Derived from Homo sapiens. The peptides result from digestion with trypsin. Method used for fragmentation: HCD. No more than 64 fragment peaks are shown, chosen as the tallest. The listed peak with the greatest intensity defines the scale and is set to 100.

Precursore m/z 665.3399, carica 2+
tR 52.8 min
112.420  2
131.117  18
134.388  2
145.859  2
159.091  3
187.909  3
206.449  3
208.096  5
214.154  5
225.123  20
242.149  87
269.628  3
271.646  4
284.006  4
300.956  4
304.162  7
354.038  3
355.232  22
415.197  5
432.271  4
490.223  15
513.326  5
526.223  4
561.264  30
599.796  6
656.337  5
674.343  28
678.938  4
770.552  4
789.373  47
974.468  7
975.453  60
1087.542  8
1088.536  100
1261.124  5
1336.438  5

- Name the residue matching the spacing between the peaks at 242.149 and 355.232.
  Between the peaks lies a gap of 113.083, matching leucine or isoleucine (L/I), for which the residue mass is 113.084.

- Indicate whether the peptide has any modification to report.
  Yes, the peptide bears deamidation on Q9.

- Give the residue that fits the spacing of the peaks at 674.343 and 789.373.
  The two peaks differ by 115.030; this matches aspartate (D), residue mass 115.027.

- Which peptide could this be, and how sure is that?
  LQLWDIAGQ(deam)ER
Match probability: 0.99

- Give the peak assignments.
  159.091 → imm. W
214.154 → a2
225.123 → b2-NH3
242.149 → b2
304.162 → y2
355.232 → b3
415.197 → y3-H2O
490.223 → y4
561.264 → y5
599.796 → y10-H2O(2+)
656.337 → b5
674.343 → y6
789.373 → y7
975.453 → y8
1088.536 → y9

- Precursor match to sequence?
  The calculated m/z is 665.3435, so the error is -5.4 ppm.

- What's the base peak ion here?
  For m/z 1088.536, the assignment is y9: the last 9 residues (LWDIAGQER), charge 1+.